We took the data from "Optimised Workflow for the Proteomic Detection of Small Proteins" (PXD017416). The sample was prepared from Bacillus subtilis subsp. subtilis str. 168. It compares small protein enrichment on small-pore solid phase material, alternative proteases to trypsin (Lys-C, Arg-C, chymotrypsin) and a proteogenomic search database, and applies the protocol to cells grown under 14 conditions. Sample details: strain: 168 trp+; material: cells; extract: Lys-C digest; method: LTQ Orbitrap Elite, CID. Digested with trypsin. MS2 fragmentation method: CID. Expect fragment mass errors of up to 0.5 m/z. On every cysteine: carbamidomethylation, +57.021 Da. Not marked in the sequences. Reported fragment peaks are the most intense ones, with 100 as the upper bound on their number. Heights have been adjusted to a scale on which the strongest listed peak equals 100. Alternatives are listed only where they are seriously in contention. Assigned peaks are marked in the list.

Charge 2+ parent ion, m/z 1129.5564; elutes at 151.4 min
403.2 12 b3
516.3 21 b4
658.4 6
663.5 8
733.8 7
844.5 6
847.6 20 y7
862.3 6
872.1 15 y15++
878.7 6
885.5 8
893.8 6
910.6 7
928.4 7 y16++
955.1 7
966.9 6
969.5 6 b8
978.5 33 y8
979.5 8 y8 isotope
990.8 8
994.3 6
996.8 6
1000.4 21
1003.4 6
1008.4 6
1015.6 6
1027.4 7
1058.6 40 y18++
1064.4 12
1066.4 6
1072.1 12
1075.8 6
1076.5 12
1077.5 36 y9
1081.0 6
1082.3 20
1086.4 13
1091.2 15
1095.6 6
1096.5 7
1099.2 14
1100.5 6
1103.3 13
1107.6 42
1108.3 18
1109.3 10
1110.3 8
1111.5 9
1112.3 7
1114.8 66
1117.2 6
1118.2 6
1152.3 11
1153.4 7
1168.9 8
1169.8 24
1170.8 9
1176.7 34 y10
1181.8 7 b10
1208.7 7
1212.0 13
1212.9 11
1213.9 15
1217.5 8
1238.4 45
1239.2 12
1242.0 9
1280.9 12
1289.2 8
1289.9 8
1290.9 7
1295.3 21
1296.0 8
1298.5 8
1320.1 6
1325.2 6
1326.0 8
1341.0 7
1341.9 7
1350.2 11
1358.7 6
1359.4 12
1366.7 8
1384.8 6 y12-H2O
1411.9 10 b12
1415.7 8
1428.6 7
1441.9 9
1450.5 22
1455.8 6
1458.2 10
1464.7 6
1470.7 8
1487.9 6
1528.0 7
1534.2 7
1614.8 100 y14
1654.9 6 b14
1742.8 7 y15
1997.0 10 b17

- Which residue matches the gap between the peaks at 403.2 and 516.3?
  The step is 113.1; leucine or isoleucine (L/I) has residue mass 113.1 and matches it.

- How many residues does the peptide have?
  19 residues.

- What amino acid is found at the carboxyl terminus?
  K = lysine.

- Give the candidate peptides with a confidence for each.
  [+43.0058]-VMELQPDLIVVMNEENVDK
Chance of being right: 0.90